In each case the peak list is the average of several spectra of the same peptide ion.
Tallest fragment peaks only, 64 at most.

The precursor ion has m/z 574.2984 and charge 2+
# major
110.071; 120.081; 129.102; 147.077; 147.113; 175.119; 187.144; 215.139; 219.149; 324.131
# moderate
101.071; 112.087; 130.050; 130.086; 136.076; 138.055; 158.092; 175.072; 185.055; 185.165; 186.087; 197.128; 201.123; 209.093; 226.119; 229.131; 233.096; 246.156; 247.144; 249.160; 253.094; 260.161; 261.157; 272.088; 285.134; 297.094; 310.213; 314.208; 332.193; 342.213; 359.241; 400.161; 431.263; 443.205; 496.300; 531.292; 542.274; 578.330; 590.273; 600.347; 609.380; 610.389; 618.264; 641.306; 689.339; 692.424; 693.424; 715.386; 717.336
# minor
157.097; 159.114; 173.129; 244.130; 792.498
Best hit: VFADHFVANK [very high, 99%]
Molecular formula: C54H78N14O14
Intensity explained: 38%
Organism: Escherichia coli
Residues whose order the peaks leave open: V1-F2, A3-D4
Peak labels: {"120.081": "imm. F", "129.102": "y1-H2O", "219.149": "a2", "147.113": "y1", "110.071": "imm. H", "324.131": "ADH internal", "717.336": "b6", "130.086": "y1-NH3", "247.144": "b2", "400.161": "DHF internal", "261.157": "y2", "229.131": "b2-H2O", "578.330": "y5", "689.339": "a6", "431.263": "y4", "332.193": "y3", "715.386": "y6", "244.130": "y2-NH3"}

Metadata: Taxonomy: Escherichia coli. The experiment used HCD for fragmentation.